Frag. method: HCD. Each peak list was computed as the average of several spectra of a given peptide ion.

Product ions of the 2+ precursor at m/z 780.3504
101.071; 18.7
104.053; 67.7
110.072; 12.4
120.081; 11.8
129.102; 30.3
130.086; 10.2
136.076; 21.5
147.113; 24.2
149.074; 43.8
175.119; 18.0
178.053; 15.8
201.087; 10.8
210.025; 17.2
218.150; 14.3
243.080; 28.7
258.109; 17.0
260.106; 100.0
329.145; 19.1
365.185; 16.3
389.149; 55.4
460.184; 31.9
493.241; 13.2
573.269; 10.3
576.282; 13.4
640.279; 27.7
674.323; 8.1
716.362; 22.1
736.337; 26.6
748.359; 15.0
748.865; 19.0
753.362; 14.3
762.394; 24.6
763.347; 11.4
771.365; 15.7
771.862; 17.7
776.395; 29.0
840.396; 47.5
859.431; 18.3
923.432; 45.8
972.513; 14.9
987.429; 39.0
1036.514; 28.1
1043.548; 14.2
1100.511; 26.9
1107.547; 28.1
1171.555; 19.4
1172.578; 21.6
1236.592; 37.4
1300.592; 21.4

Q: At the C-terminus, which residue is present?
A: Lysine [K].

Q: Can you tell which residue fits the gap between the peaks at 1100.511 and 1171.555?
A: Taking the difference yields 71.044, in agreement with alanine (A), residue mass 71.037.

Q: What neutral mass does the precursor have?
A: From (m/z − 1.00728) × 2 we get 1558.686 Da.

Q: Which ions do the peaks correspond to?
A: y1 at 147.113; y2 at 218.150; y3 at 365.185; y4 at 493.241; y5 at 640.279; y6 at 753.362; y7 at 840.396; y8 at 987.429; y9 at 1100.511; y10 at 1171.555; y11 at 1300.592; b2 at 260.106; b3 at 389.149; b4 at 460.184; b5 at 573.269; y1-H2O at 129.102; y1-NH3 at 130.086; y5-CH4SO at 576.282; y6-NH3 at 736.337; y7-CH4SO at 776.395; y8-CH4SO at 923.432; y9-CH4SO at 1036.514; y10-CH4SO at 1107.547; y11-CH4SO at 1236.592; b2-NH3 at 243.080; prec-CH4SO^2 at 748.359; internal EA at 201.087; internal QE at 258.109; internal QEA at 329.145; imm Q at 101.071; imm M at 104.053; prec-CH4SO^2 isotope at 748.865; y10 isotope at 1172.578

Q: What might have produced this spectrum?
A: MQEALM(+15.99)SLM(+15.99)QM(+15.99)AK
How sure: 99%

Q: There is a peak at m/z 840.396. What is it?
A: The ion observed at m/z 840.396 is y7. It represents the last 7 residues (SLMQMAK), charge 1+.